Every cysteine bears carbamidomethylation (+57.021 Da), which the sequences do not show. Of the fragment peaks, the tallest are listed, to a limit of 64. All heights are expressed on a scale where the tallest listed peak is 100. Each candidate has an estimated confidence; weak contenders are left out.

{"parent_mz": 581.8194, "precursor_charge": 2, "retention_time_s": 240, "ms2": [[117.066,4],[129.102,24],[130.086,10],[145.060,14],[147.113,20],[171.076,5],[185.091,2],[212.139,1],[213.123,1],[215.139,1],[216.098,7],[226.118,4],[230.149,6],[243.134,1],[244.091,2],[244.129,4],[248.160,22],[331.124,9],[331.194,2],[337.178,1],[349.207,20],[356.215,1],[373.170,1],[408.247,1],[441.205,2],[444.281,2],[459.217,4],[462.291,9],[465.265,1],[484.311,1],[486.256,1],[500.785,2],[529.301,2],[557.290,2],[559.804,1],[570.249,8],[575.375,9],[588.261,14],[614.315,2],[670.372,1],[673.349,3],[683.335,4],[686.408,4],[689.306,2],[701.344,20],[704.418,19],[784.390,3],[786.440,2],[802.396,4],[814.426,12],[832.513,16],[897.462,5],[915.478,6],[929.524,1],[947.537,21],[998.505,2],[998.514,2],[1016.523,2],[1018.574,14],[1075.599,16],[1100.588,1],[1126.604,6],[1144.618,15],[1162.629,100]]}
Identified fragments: a2 (117.07); y1-H2O (129.10); y1-NH3 (130.09); b2 (145.06); y1 (147.11); internal LT (215.14); b3 (216.10); y2-H2O (230.15); internal EI (243.13); internal GAD (244.09); internal DK (244.13); y2 (248.16); b4 (331.12); y3-H2O (331.19); y3 (349.21); internal EIL (356.22); internal DKE (373.17); y7-NH3++ (408.25); b5-H2O (441.21); y4-H2O (444.28); b5 (459.22); y4 (462.29); y8-H2O++ (465.27); internal KEIL (484.31); internal DKEI (486.26); y9-H2O++ (500.79); y10-H2O++ (529.30); b6-H2O (570.25); y5 (575.38); b6 (588.26); a7 (673.35); b7-H2O (683.34); y6-H2O (686.41); b7 (701.34); y6 (704.42); b8 (814.43); y7 (832.51); b9-H2O (897.46); b9 (915.48); y8-H2O (929.52); y8 (947.54); b10-H2O (998.51); b10 (1016.52); y9 (1018.57); y10 (1075.60); prec (1162.63)
Top hit: SGADKEILTTK
Conf.: very high, 99%
Could also be: nothing close
Monoisotopic mass: 1161.6241 Da | Share of listed intensity explained: 89% | Cleavages seen: 10 of 10 | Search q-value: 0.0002 | Observed mass: 1161.624 Da

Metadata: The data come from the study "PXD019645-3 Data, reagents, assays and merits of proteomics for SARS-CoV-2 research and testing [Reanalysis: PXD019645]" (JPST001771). Recorded for this sample: material: cells. Protein cleavage by trypsin. Mass spectrometer used: Orbitrap Fusion Lumos.